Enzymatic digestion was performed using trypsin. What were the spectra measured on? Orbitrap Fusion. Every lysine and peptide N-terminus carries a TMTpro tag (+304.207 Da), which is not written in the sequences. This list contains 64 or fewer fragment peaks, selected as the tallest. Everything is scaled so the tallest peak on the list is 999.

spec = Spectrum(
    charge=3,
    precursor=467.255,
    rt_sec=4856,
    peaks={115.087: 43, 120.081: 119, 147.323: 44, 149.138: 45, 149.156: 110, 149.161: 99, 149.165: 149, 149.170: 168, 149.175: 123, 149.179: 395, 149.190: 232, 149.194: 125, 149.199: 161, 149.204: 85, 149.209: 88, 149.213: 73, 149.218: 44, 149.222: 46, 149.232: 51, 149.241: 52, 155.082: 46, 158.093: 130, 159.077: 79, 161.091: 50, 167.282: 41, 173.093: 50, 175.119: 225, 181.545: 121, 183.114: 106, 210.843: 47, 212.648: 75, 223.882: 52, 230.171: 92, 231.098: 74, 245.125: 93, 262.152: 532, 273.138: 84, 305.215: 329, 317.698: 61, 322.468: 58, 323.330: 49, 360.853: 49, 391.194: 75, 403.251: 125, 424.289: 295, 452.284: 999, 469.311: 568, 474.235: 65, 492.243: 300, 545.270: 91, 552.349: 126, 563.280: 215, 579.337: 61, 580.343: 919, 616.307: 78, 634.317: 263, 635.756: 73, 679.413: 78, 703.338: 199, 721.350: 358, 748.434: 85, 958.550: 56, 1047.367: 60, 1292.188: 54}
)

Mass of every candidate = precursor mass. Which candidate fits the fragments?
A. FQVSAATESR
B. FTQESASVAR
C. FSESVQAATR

(A)
Matched b and y ions: 10 for A, 2 for B and 2 for C.

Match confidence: 99%
Marked peaks:
  120.08 imm. F
  155.08 internal AT-18
  158.09 y1-17
  159.08 internal SA
  173.09 internal AT
  175.12 y1
  231.10 internal TE
  245.13 y2-17
  262.15 y2
  273.14 y5-18^2
  305.22 cleaved tag
  391.19 y3
  424.29 a1
  452.28 b1
  474.24 y4-18
  492.24 y4
  545.27 y5-18
  552.35 a2
  563.28 y5
  580.34 b2
  616.31 y6-18
  634.32 y6
  679.41 b3
  703.34 y7-18
  721.35 y7
  748.43 b4-18